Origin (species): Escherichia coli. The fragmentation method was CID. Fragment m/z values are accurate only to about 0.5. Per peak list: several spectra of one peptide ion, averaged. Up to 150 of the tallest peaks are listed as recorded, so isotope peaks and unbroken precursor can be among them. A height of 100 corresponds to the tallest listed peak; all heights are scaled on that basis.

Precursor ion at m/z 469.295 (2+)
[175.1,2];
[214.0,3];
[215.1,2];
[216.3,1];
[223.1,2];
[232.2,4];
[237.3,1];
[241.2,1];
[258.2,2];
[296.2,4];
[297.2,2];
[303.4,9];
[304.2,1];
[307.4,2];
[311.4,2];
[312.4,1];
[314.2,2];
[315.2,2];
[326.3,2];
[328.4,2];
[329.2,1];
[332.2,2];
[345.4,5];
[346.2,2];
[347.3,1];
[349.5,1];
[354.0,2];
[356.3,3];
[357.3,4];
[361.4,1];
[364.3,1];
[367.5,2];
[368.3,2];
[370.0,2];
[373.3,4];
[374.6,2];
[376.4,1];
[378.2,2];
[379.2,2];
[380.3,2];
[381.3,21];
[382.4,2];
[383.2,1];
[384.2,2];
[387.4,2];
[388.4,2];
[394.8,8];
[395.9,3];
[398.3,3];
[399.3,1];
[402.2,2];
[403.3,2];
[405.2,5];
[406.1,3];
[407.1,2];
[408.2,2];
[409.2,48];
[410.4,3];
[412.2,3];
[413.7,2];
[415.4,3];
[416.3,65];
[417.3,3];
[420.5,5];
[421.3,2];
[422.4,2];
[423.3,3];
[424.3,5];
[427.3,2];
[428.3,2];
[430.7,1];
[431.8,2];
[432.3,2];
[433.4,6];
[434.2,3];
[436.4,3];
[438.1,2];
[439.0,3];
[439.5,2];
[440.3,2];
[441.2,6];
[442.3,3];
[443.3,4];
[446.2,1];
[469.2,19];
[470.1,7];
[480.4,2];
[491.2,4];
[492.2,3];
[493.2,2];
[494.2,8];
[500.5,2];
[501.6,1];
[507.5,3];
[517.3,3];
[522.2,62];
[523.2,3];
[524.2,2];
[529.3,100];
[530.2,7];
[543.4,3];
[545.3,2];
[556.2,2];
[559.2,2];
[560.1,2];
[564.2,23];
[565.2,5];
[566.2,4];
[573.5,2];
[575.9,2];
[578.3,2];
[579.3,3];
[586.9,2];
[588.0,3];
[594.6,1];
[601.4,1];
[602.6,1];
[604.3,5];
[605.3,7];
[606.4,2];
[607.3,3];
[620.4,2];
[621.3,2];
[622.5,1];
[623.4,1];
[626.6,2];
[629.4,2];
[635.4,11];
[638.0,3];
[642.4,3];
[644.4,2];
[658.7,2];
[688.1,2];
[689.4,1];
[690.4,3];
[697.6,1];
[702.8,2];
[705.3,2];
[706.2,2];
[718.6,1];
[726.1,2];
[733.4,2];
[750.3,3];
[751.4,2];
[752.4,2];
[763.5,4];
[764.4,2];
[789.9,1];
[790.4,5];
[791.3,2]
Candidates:
1. E(-18.01)IALILQR (confidence 99%)
Formula: C43H76N12O11
From protein: 30S ribosome-binding factor (rbfA, P0A7G2)
Annotated peaks: 175.1 [y1], 416.3 [y3], 529.3 [y4], 642.4 [y5], 296.2 [b3], 409.2 [b4], 522.2 [b5], 635.4 [b6], 763.5 [b7], 381.3 [a4], 410.4 [b4 13C], 417.3 [y3 13C], 523.2 [b5 13C], 530.2 [y4 13C], 764.4 [b7 13C]